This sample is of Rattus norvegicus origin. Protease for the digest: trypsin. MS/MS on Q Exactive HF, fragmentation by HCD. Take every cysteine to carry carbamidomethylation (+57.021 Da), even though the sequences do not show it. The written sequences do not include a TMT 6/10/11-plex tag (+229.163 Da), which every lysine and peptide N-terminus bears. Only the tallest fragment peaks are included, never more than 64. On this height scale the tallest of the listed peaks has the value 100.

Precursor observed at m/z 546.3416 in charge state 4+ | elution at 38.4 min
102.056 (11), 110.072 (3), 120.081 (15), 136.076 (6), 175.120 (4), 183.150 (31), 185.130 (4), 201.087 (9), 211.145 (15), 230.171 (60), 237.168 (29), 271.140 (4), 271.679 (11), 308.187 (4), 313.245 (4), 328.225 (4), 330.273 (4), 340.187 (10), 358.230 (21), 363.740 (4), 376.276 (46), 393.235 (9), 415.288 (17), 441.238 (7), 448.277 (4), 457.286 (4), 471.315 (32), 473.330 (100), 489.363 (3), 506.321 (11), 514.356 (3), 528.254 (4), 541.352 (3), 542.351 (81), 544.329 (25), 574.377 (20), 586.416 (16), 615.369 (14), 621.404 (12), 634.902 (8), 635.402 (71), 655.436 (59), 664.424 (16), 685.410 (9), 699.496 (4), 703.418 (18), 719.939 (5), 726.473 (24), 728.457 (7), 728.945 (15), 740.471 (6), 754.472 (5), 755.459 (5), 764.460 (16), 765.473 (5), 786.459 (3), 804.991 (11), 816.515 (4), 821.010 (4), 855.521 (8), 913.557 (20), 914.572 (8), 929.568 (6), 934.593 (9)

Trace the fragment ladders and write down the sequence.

A neutral mass of 2181.337 Da follows from the precursor at m/z 546.3416 with charge 4+.

Start at 19.018 (water plus a proton) and follow the y series from the C-terminus:
y1 376.276: +357.258 = K(+229.16)
y2 473.330: +97.054 = P
y3 574.377: +101.047 = T
y4 703.418: +129.041 = E
y6 913.557: +210.139 = a mass that would fit L/I + P
Last y ion to whole peptide (MH+): 1268.79 = an unread stretch

The b ladder begins at 1.007 (a proton) and is read from the N-terminus:
b1 358.230: +357.223 = Q with the terminal +229.16
b2 471.315: +113.085 = L/I
b3 542.351: +71.036 = A
b4 655.436: +113.085 = L/I
b5 726.473: +71.037 = A
b6 855.521: +129.048 = E

Given the precursor mass, the b ion at 855.521 and the y ion at 913.557 break bonds that are 414.27 apart: a mass that would fit G + K(+229.16)

Reading, N- to C-terminus: QLALAE[gap 414.27][gap 210.139]ETPK (unresolved stretches are given as masses). Each L may be isoleucine.

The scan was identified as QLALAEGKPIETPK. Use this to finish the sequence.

GK[TMT6plex] accounts for the 414.27 gap (calc. 414.279).
PI accounts for the 210.139 gap (calc. 210.137).
The peptide's calculated mass is 2181.334 Da.

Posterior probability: 99%
Interpreted peaks:
376.276 → y1
473.330 → y2
237.168 → y2^2+
574.377 → y3
703.418 → y4
913.557 → y6
457.286 → y6^2+
664.424 → y8^2+
728.945 → y9^2+
764.460 → y10^2+
821.010 → y11^2+
358.230 → b1
471.315 → b2
542.351 → b3
655.436 → b4
726.473 → b5
855.521 → b6
635.402 → b8^2+
740.471 → b10^2+
804.991 → b11^2+
685.410 → y4-H2O
448.277 → y6-H2O^2+
719.939 → y9-H2O^2+
755.459 → y10-H2O^2+
514.356 → a3
183.150 → int(PI-CO)
185.130 → int(LA)
201.087 → int(AE)
211.145 → int(PI)
340.187 → int(PIE)
415.288 → int(GK)
441.238 → int(PIET)
544.329 → int(EGK)
615.369 → int(AEGK)
102.056 → imm(E)
230.171 → tag ion